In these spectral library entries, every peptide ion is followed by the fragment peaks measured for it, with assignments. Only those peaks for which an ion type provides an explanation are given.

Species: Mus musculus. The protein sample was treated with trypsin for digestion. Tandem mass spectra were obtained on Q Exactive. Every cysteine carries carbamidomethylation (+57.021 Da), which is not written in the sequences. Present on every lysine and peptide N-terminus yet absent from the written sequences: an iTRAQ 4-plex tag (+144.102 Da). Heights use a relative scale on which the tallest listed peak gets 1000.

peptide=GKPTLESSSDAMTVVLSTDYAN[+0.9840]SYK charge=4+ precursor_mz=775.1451
104.053 | 46 (immonium M)
136.076 | 262 (immonium Y)
145.108 | 64 (intact tag)
201.123 | 69 (int. TV)
217.082 | 35 (int. ES)
251.102 | 41 (int. SY)
291.215 | 343 (y1)
454.278 | 207 (y2)
457.781 | 110 (b6 2+)
474.327 | 88 (b2)
501.298 | 61 (b7 2+)
535.808 | 40 (b8-H2O 2+)
541.311 | 577 (y3)
544.816 | 51 (b8 2+)
579.326 | 64 (b9-H2O 2+)
588.331 | 38 (b9 2+)
636.838 | 98 (b10-H2O 2+)
645.844 | 1000 (b10 2+)
656.338 | 340 (y4)
672.360 | 53 (b11-H2O 2+)
681.362 | 900 (b11 2+)
727.375 | 200 (y5)
746.883 | 193 (b12 2+)
785.516 | 31 (b5)
788.401 | 876 (b13-H2O 2+)
797.407 | 160 (b13 2+)
803.410 | 81 (y13 2+)
837.936 | 67 (b14-H2O 2+)
890.440 | 133 (y6)
914.557 | 76 (b6)
1005.466 | 81 (y7)
1106.509 | 45 (y8)
1193.544 | 74 (y9)
1290.673 | 39 (b10)
Probability correct: 99%

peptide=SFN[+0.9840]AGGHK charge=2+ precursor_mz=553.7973
110.071 | 101 (immonium H)
145.108 | 360 (intact tag)
204.145 | 276 (a1)
232.141 | 484 (b1)
291.214 | 583 (y1)
307.181 | 27 (y5 2+)
323.145 | 47 (int. AGGH)
351.214 | 42 (a2)
379.210 | 74 (b2)
428.273 | 220 (y2)
485.296 | 90 (y3)
494.237 | 656 (b3)
542.317 | 279 (y4)
544.790 | 48 (precursor-H2O 2+)
565.273 | 73 (b4)
613.354 | 1000 (y5)
679.316 | 49 (b6)
711.356 | 58 (y6-NH3)
728.381 | 377 (y6)
788.383 | 33 (a7)
816.374 | 33 (b7)
875.450 | 154 (y7)
Probability correct: 99%